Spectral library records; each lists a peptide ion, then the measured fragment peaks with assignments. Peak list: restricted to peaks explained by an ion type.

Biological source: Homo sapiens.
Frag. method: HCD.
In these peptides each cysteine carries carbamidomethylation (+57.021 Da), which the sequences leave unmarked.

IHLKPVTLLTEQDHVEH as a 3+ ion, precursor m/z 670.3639
110.071 -> 28 <immonium H>
156.076 -> 26 <y1>
169.132 -> 17 <int. PV-CO>
187.143 -> 8 <int. TL-CO>
197.127 -> 6 <int. PV>
215.137 -> 6 <int. TL>
223.154 -> 10 <a2>
242.186 -> 4 <int. LK>
251.149 -> 100 <b2>
267.107 -> 6 <y2-H2O>
285.116 -> 4 <y2>
298.173 -> 6 <int. PVT>
364.234 -> 45 <b3>
442.789 -> 8 <b8-H2O^2+>
451.794 -> 15 <b8^2+>
497.712 -> 19 <y8^2+>
508.332 -> 9 <b9^2+>
521.243 -> 18 <y4>
636.272 -> 9 <y5>
688.449 -> 7 <b6>
747.303 -> 6 <y6-NH3>
759.380 -> 15 <y13^2+>
764.331 -> 9 <y6>
789.496 -> 6 <b7>
871.452 -> 7 <y15-NH3^2+>
893.373 -> 21 <y7>
902.572 -> 18 <b8>
927.501 -> 7 <b16^2+>
994.421 -> 54 <y8>
1107.500 -> 8 <y9>
1108.499 -> 9 <y9 iso1>
Posterior probability: 0.99

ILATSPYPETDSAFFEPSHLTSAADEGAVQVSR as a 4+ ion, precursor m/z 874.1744
120.081 -> 59 <immonium F>
175.119 -> 16 <y1>
199.181 -> 30 <a2>
217.082 -> 6 <int. TD>
227.175 -> 25 <b2>
228.133 -> 6 <int. VQ>
233.128 -> 8 <int. PY-CO>
245.077 -> 12 <int. DE>
261.123 -> 6 <int. PY>
262.151 -> 30 <y2>
298.212 -> 7 <b3>
361.218 -> 30 <y3>
435.232 -> 13 <int. PSHL>
443.179 -> 21 <int. PETD>
468.281 -> 21 <b5-H2O>
486.291 -> 7 <b5>
489.279 -> 77 <y4>
588.346 -> 88 <y5>
659.380 -> 35 <y6>
716.405 -> 100 <y7>
746.405 -> 16 <b7>
845.445 -> 41 <y8>
862.932 -> 22 <y17^2+>
863.434 -> 29 <y17^2+ iso1>
916.751 -> 13 <y26^3+>
918.447 -> 8 <y18-H2O^2+>
960.471 -> 45 <y9>
1000.984 -> 18 <y19^2+>
1031.513 -> 16 <y10>
1074.515 -> 33 <y20^2+>
1102.548 -> 7 <y11>
1189.581 -> 19 <y12>
1211.077 -> 6 <y23^2+>
1290.623 -> 17 <y13>
Posterior probability: 0.99

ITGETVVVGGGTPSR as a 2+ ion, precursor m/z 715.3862
159.076 -> 5 <int. TG>
175.119 -> 5 <y1>
187.071 -> 5 <int. GE>
187.144 -> 21 <a2>
197.129 -> 5 <b2-H2O>
201.123 -> 5 <int. TV>
215.140 -> 23 <b2>
254.150 -> 9 <b3-H2O>
270.109 -> 5 <int. TGE-H2O>
286.140 -> 5 <int. TPS>
288.119 -> 23 <int. TGE>
342.179 -> 5 <y3-NH3>
359.205 -> 11 <y3>
373.209 -> 6 <a4>
387.188 -> 5 <int. GETV>
389.166 -> 7 <int. TGET>
401.205 -> 10 <b4>
484.240 -> 7 <b5-H2O>
502.251 -> 5 <b5>
517.275 -> 6 <y5>
574.294 -> 18 <y6>
583.311 -> 11 <b6-H2O>
601.319 -> 9 <b6>
631.316 -> 100 <y7>
682.378 -> 7 <b7-H2O>
700.388 -> 6 <b7>
706.868 -> 4 <precursor-NH3^2+>
730.385 -> 87 <y8>
829.453 -> 96 <y9>
928.522 -> 32 <y10>
1029.570 -> 30 <y11>
1215.634 -> 31 <y13>
1316.687 -> 7 <y14>
Posterior probability: 0.99

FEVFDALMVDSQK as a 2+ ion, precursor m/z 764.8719
101.072 -> 12 <immonium Q>
102.056 -> 15 <immonium E>
104.053 -> 11 <immonium M>
120.081 -> 100 <immonium F>
129.103 -> 32 <y1-H2O>
130.086 -> 9 <y1-NH3>
147.113 -> 16 <y1>
157.134 -> 8 <int. AL-CO>
185.129 -> 7 <int. AL>
187.108 -> 15 <int. VD-CO>
201.124 -> 26 <int. EV-CO>
215.103 -> 5 <int. VD>
229.119 -> 16 <int. EV>
249.124 -> 53 <a2>
258.145 -> 6 <y2-NH3>
263.103 -> 4 <int. FD>
277.119 -> 89 <b2>
300.155 -> 8 <int. DAL>
362.172 -> 7 <int. VFD>
362.204 -> 15 <y3>
376.188 -> 16 <b3>
477.231 -> 19 <y4>
576.299 -> 11 <y5>
707.340 -> 26 <y6>
820.425 -> 15 <y7>
891.462 -> 13 <y8>
1006.486 -> 22 <y9>
1153.557 -> 29 <y10>
1252.627 -> 19 <y11>
Posterior probability: 0.99